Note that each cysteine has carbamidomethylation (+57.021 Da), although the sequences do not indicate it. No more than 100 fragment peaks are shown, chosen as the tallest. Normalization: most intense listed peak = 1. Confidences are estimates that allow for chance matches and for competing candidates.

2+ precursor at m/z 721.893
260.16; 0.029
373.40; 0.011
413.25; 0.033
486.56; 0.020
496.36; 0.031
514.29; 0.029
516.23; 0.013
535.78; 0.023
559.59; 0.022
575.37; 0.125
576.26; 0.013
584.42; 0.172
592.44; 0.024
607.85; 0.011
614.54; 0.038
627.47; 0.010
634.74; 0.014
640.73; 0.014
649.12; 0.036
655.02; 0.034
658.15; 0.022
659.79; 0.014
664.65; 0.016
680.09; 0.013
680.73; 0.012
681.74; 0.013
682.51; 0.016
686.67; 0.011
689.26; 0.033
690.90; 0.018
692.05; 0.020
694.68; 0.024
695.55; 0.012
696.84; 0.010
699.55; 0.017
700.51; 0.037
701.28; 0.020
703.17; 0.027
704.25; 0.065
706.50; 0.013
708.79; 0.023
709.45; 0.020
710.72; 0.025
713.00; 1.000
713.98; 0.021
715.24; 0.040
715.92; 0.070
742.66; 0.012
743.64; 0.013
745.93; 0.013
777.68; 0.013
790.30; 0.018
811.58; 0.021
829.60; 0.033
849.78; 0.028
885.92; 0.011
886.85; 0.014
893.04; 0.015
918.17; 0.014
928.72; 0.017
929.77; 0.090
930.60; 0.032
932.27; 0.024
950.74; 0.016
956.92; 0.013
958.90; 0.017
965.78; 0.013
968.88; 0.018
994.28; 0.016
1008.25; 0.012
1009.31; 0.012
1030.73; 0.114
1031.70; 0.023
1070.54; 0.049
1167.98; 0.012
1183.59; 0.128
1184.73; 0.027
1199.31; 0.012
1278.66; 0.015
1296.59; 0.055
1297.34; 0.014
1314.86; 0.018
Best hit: AGFHTWEQLILK
Assignment confidence: confident
PTMs: none
Elemental formula: C69H103N17O17
Theoretical neutral mass: 1441.7718 Da
Explained intensity: 62%
Measured neutral mass: 1441.771 Da
Residues whose order the peaks leave open: A1-G2, Q8-L9, L11-K12
Explained peaks: y2 = 260.16; b4 = 413.25; b5-18 = 496.36; b5 = 514.29; y9-18^2 = 575.37; y9^2 = 584.42; y5 = 614.54; y10^2 = 658.15; b6 = 700.51; prec-18^2 = 713.00; b7-18 = 811.58; b7 = 829.60; y7 = 929.77; y7 iso1 = 930.60; y8 = 1030.73; y8 iso1 = 1031.70; b9 = 1070.54; b10 = 1183.59; b10 iso1 = 1184.73

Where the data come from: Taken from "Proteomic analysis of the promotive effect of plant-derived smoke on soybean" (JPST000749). Recorded for this sample: organism: Glycine max (soybean). Digestion protease: trypsin. Acquired on LTQ Orbitrap. Low-resolution MS/MS; allow 0.5 m/z on fragment masses.